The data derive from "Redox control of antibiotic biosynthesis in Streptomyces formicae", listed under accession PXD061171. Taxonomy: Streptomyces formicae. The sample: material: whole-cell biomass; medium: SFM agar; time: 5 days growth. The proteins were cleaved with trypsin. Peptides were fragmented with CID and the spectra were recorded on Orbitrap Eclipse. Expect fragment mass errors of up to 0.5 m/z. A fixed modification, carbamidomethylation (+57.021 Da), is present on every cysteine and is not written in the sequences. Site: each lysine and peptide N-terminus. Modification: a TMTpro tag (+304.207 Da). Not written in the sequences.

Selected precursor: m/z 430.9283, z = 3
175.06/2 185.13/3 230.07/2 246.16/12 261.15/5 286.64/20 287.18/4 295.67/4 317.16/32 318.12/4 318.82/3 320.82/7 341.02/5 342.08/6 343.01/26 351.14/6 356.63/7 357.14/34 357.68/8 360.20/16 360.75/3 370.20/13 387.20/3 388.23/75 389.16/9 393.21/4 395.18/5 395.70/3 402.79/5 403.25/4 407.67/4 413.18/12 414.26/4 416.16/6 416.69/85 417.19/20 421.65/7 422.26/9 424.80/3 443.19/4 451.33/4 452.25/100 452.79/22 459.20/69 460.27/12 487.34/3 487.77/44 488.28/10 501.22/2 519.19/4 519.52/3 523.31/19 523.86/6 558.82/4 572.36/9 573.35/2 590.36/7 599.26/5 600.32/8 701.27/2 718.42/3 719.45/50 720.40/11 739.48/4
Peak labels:
175.06 y1
246.16 y2
317.16 y3
388.23 y4
459.20 y5
572.36 y6
286.64 y6++
590.36 b3
719.45 b4
360.20 b4++
416.69 b5++
452.25 b6++
487.77 b7++
523.31 b8++
370.20 y4-H2O
389.16 y4 isotope
460.27 y5 isotope
573.35 y6 isotope
720.40 b4 isotope
Ranking:
* TLAEIAAAAR 0.99
Monoisotopic mass: 1289.7628 Da | Error: +0.2 ppm | Backbone bonds with an ion: 7 of 9 | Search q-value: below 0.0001 | From protein: Putative secreted protein (KY5_3505, A0A291QAL8) | Location: 229-238 | Species: Streptomyces formicae | Precursor neutral mass: 1289.763 Da | Stretches of unproven order: T1-A3